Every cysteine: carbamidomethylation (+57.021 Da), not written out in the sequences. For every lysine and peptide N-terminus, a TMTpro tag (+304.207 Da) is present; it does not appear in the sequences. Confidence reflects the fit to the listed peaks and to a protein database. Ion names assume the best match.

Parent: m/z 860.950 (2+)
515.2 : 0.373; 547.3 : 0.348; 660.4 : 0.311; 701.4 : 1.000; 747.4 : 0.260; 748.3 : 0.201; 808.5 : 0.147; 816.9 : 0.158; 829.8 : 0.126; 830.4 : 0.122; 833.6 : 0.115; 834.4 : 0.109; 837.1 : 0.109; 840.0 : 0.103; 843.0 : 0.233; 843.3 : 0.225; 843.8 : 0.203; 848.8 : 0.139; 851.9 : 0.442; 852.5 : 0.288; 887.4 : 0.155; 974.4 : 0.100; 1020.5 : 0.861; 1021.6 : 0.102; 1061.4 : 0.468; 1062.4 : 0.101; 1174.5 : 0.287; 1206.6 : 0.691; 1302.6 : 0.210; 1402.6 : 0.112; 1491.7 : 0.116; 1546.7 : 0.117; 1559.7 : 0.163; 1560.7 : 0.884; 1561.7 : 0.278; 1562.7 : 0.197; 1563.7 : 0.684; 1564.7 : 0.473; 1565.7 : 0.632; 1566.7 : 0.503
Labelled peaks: y5 (515.2), b2 (547.3), b3 (660.4), y6 (701.4), b4 (747.4), y7 (830.4), prec-H2O²⁺ (851.9), y8 (887.4), y9 (974.4), b7 (1020.5), b7+i (1021.6), y10 (1061.4), y10+i (1062.4), y11 (1174.5), b8 (1206.6), y12 (1302.6), b12 (1546.7)
Best hit: NQISSGEWPVGSR
Posterior probability: 99%
Lower-ranked matches: none in contention
Monoisotopic mass: 1719.8865 Da
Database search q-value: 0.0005
Source protein: Putative biotin regulatory protein BioR (GntR family) (KY5_1717, A0A291Q5H3)
Residues: 21-33
Species: Streptomyces formicae
Measured neutral mass: 1719.885 Da

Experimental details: Sample: Streptomyces formicae. Conditions of this sample: material: whole-cell biomass; medium: SFM agar; time: 5 days growth. Proteolysis was carried out with trypsin. Fragment spectra were generated by CID and measured on Orbitrap Eclipse. Low-resolution MS/MS; allow 0.5 m/z on fragment masses.